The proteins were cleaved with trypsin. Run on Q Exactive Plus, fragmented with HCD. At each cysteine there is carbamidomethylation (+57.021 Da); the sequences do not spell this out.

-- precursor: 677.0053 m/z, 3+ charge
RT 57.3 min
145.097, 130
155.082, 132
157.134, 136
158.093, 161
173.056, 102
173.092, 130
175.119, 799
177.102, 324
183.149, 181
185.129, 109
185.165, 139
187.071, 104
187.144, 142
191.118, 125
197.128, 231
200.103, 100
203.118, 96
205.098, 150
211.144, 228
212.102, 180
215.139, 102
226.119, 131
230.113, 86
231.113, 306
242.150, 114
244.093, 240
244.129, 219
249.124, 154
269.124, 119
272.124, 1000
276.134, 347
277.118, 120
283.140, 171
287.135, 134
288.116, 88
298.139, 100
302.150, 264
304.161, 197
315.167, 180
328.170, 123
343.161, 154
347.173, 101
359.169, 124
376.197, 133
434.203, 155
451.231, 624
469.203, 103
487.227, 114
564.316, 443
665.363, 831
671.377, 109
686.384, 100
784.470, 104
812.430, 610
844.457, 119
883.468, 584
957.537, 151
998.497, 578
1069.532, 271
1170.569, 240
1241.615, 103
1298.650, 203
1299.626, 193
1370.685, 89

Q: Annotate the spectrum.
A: 175.12 is y1 +R | 304.16 is y2 +E | 451.23 is y3 +F | 226.12 is y3^2+ | 564.32 is y4 +L | 665.36 is y5 +T | 812.43 is y6 +F | 883.47 is y7 +A | 998.50 is y8 +D | 1069.53 is y9 +A | 1170.57 is y10 +T | 1241.62 is y11 +A | 1298.65 is y12 +G | 173.06 is b2 +GD | 272.12 is b3 +V | 158.09 is y1-NH3 | 287.14 is y2-NH3 | 434.20 is y3-NH3 | 244.13 is a3 | 145.10 is AT-CO internal | 155.08 is AT-H2O internal | 157.13 is IA-CO internal | 173.09 is AT internal | 177.10 is GF-CO internal | 185.13 is IA internal | 187.07 is AD internal | 187.14 is TL-CO internal | 197.13 is TL-H2O internal | 200.10 is AGA internal | 205.10 is GF internal | 212.10 is GAT-H2O internal | 215.14 is TL internal | 230.11 is GAT internal | 231.11 is FT-H2O internal | 242.15 is IAG internal | 249.12 is FT internal | 276.13 is AGF internal | 277.12 is FE internal | 347.17 is AGFA internal

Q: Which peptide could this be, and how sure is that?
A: GDVIAGFAGATADAFTLFER (very strong)

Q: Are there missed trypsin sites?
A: No.

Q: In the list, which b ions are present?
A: b2 and b3.

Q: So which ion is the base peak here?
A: What appears at m/z 272.124 is b3, namely the first 3 residues (GDV), charge 1+.

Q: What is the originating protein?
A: ATP-dependent protease subunit HslV (hslV, A0A9W6GSX0, Methylocystis echinoides), residues 53 to 72; number of other genes with the same peptide: 1.